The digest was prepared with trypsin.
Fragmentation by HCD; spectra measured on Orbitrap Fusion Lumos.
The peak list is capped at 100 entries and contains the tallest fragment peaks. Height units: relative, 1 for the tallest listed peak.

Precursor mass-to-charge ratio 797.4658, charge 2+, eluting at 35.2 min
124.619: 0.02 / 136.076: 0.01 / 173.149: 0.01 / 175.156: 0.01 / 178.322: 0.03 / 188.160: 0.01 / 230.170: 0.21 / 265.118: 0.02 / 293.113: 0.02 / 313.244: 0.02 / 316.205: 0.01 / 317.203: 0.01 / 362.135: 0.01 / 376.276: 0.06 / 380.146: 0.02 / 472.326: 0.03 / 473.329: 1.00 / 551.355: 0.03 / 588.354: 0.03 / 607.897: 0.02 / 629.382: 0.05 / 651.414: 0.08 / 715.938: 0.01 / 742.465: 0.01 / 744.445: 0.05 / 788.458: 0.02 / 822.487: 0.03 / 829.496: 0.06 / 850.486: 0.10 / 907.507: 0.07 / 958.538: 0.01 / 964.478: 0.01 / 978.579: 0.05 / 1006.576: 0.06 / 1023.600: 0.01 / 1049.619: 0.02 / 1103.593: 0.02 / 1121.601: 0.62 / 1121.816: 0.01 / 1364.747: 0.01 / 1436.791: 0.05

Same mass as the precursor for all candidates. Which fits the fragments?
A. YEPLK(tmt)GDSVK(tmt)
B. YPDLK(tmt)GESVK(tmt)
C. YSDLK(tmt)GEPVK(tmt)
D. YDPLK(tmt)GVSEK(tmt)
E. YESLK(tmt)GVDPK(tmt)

Option E. Matches (b and y ions) = 4 for A, 2 for B, 2 for C, 2 for D and 14 for E.

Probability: 99%
Explained peaks:
* 473.33 = y2
* 1121.60 = b8
* 230.17 = tag ion
* 850.49 = b5
* 651.41 = y8(2+)
* 907.51 = b6
* 376.28 = y1
* 1006.58 = b7
* 978.58 = a7
* 629.38 = int. K(tmt)GVD
* 744.45 = y5
* 551.36 = y6(2+)
* 588.35 = y3
* 822.49 = a5
* 788.46 = precursor-H2O(2+)
* 380.15 = b3
* 607.90 = y7(2+)
* 293.11 = b2
* 1103.59 = b8-H2O
* 265.12 = a2
* 136.08 = immonium Y
* 362.14 = b3-H2O
* 715.94 = y9(2+)